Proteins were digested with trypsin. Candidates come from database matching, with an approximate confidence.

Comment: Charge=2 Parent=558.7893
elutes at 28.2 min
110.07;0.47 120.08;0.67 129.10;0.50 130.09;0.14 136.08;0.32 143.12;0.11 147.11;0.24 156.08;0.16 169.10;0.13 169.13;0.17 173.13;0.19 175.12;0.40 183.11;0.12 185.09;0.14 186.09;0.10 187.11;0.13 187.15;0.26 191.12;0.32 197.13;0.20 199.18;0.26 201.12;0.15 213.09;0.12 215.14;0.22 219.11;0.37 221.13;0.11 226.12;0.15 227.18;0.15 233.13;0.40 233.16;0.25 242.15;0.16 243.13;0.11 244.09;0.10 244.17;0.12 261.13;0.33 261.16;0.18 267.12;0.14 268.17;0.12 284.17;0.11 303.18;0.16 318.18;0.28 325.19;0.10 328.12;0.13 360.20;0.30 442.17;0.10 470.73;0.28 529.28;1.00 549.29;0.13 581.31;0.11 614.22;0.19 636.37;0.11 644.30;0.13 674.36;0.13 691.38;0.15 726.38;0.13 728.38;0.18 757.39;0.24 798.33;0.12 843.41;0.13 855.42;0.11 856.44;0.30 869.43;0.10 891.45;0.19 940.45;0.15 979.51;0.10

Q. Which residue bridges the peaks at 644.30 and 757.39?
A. The gap comes to 113.09. The residue that fits is leucine or isoleucine (L/I), residue mass 113.08.

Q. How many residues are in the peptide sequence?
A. Residues: 9.

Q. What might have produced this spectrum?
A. M[+15.9949]LVIDPEQR
Certainty: secure, 99%

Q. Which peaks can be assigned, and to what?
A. y1+ (175.12); b2-CH4SO+ (197.13); a2+ (233.13); b2+ (261.13); y2+ (303.18); b3+ (360.20); y4+ (529.28); y5+ (644.30); y6+ (757.39)

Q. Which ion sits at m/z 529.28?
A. The ion observed at m/z 529.28 is y4+. It represents the last 4 residues (PEQR), charge 1+.

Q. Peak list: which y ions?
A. y1, y2, y4, y5 and y6.